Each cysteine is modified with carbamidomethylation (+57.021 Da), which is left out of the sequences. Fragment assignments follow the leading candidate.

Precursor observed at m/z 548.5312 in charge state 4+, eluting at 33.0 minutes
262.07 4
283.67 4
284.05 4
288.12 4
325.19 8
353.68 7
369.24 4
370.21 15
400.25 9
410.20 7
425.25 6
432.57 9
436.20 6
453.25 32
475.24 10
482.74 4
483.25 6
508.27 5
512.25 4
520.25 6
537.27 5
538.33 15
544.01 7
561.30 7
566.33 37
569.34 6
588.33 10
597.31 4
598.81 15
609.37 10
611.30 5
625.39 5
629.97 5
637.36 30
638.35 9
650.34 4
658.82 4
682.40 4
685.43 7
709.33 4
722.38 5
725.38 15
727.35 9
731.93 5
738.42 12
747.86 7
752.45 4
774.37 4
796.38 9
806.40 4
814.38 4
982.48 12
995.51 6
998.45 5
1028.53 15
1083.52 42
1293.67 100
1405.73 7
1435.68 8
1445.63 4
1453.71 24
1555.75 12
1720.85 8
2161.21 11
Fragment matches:
1293.67 y11
1083.52 y9
566.33 b6
453.25 b5
637.36 b7
1453.71 y12
598.81 y10^2+
725.38 y5
982.48 y8
738.42 b8
588.33 y4
475.24 y3
727.35 y12^2+
325.19 b4
1435.68 y12-18
1720.85 y15-18
425.25 a5
995.51 b10
288.12 internal TGE
482.74 y8-18^2+
Possible identities:
1. AT[Dehydrated]VAQIATCPITGEAHLYHR - fair, 80%
Observed mass: 2190.096 Da

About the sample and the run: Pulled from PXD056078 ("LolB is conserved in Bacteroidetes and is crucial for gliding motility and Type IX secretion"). In terms of species, the sample is from Flavobacterium johnsoniae. The peptides come from proteins digested with trypsin. Measured on timsTOF Pro.